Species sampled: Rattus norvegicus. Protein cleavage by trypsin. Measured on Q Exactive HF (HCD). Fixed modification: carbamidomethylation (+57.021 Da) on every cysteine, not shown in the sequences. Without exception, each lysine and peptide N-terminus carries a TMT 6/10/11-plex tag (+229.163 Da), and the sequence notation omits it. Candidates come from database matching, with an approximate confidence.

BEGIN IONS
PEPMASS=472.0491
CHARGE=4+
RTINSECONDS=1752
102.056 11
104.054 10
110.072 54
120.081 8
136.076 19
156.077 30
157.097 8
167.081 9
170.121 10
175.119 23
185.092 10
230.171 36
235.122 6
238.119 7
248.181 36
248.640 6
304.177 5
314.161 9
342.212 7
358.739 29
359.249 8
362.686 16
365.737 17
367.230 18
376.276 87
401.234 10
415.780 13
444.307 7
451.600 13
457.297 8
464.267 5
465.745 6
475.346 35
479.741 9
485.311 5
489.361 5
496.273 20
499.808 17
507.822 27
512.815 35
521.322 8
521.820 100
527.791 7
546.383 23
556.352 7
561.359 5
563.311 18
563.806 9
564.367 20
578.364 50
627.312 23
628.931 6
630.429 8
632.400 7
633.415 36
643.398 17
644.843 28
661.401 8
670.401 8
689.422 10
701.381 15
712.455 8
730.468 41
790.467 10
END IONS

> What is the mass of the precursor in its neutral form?
First m/z − 1.00728, then × 4: 1884.167 Da.

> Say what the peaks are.
* 102.056 = imm. E
* 157.097 = int. PS-CO
* 167.081 = int. PS-H2O
* 185.092 = int. PS
* 230.171 = intact tag
* 358.739 = b2(2+)
* 359.249 = y1-NH3
* 365.737 = y5(2+)
* 376.276 = y1
* 475.346 = y2
* 512.815 = b5-H2O(2+)
* 521.820 = b5(2+)
* 546.383 = y3
* 578.364 = b6(2+)
* 633.415 = y4
* 661.401 = b8-H2O(2+)
* 670.401 = b8(2+)
* 712.455 = y5-H2O
* 730.468 = y5

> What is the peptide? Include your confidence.
  EKPQTLPSAVK (secure, 99%)

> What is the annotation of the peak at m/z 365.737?
mz=365.737; ion=y5(2+); description=the last 5 residues (PSAVK), charge 2+